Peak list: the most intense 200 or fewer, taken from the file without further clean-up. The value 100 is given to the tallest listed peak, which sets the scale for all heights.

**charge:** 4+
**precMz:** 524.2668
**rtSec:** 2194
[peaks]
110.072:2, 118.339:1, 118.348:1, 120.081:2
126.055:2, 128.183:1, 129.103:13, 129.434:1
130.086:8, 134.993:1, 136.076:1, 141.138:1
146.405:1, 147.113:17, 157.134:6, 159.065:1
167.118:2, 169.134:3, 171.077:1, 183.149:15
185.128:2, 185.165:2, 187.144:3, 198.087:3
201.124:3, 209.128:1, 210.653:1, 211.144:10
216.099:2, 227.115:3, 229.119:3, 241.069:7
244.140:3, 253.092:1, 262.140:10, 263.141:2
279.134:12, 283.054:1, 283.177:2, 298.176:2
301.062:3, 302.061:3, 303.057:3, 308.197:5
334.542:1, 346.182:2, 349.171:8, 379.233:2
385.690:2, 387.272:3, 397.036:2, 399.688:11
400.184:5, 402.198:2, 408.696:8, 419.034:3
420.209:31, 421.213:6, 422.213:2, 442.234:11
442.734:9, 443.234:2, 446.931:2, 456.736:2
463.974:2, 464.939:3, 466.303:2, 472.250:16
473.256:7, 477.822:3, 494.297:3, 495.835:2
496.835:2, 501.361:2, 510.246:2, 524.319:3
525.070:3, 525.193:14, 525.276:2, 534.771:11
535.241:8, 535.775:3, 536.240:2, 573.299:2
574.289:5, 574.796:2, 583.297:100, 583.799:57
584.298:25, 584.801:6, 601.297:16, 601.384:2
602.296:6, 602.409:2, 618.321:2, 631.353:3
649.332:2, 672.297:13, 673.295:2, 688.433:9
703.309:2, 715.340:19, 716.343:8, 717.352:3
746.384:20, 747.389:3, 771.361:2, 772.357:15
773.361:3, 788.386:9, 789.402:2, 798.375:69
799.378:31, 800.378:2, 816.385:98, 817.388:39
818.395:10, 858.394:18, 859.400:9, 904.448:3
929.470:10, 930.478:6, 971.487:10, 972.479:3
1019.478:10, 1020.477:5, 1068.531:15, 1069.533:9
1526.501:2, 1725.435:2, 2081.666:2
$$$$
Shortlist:
1. SRLDENTIPPLSVHDASDK - secure
PTMs: none; Molecular formula: C88H144N26O33; Precursor error: -0.4 ppm; Organism: Homo sapiens; Observed mass: 2093.038 Da; Residues whose order the peaks leave open: S1-R2, L3-D4
Marked peaks: 583.297 is y11^2+, 816.385 is b7, 798.375 is b7-18, 583.799 is y11^2+ M+1, 817.388 is b7 M+1, 420.209 is y4, 799.378 is b7-18 M+1, 584.298 is y11^2+ M+2, 715.340 is b6, 858.394 is y8, 147.113 is y1, 472.250 is b4, 601.297 is b5, 183.149 is int IP-28, 1068.531 is y10, 672.297 is y6, 129.103 is y1-18, 534.771 is y10^2+, 399.688 is b7-18^2+, 818.395 is b7 M+2, 262.140 is y2, 211.144 is int IP, 971.487 is y9, 929.470 is b8, 788.386 is a7, 859.400 is y8 M+1, 1069.533 is y10 M+1, 408.696 is b7^2+, 716.343 is b6 M+1, 349.171 is y3, 130.086 is y1-17, 535.241 is y5, 473.256 is b4 M+1, 421.213 is y4 M+1, 602.296 is b5 M+1, 584.801 is y11^2+ M+3, 930.478 is b8 M+1, 574.289 is y11-18^2+, 400.184 is b7-17^2+, 308.197 is int IPP, 494.297 is int PPLSV, 229.119 is int LD, 227.115 is b2-17, 631.353 is int PPLSVH, 201.124 is int LS, 198.087 is int NT-18, 244.140 is b2, 717.352 is b6 M+2, 574.796 is y11-18^2+ M+1, 402.198 is y4-18, 110.072 is imm. H, 800.378 is b7-18 M+2, 216.099 is int NT, 649.332 is int PLSVHD, 536.240 is y5 M+1, 771.361 is y7, 298.176 is int PLS, 263.141 is y2 M+1, 573.299 is a5, 422.213 is y4 M+2, 673.295 is y6 M+1, 253.092 is int HD

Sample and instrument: The biological material was derived from Homo sapiens. Digestion enzyme: trypsin. Fragment ions were generated by HCD.